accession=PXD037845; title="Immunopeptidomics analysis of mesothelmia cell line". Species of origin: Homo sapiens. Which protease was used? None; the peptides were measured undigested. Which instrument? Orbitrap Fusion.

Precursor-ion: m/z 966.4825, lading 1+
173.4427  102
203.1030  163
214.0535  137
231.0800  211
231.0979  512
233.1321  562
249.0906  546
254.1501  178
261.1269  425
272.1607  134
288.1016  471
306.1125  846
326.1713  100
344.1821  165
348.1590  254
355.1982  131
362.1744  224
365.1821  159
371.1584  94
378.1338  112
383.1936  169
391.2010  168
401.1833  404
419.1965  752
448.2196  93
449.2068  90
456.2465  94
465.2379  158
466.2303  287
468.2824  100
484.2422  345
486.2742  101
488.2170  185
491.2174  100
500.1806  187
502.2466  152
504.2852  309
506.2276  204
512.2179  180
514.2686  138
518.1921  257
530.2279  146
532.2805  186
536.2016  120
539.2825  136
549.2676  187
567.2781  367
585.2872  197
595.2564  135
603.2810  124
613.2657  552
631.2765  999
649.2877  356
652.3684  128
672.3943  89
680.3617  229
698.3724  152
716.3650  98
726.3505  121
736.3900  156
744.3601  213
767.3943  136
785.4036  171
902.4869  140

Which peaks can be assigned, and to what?
465.2379 -> y(4); 736.3900 -> y(7) +IGT; 231.0979 -> b(2) +TE; 344.1821 -> b(3) +I; 502.2466 -> b(5) +GT; 649.2877 -> b(6) +M[Oxidation]; 672.3943 -> y(7)-CH4SO; 383.1936 -> b(4)-H2O; 484.2422 -> b(5)-H2O; 585.2872 -> b(6)-CH4SO; 631.2765 -> b(6)-H2O; 698.3724 -> b(7)-CH4SO; 744.3601 -> b(7)-H2O; 785.4036 -> b(8)-CH4SO; 203.1030 -> a(2); 902.4869 -> prec-CH4SO; 254.1501 -> int(IGT-H2O); 272.1607 -> int(IGT); 288.1016 -> int(GTM[Oxidation]-H2O); 306.1125 -> int(GTM[Oxidation]); 348.1590 -> int(M[Oxidation]IS); 362.1744 -> int(TM[Oxidation]I); 419.1965 -> int(IGTM[Oxidation]); 449.2068 -> int(TM[Oxidation]IS)

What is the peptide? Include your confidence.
{"TEIGTM[Oxidation]ISV": 0.99}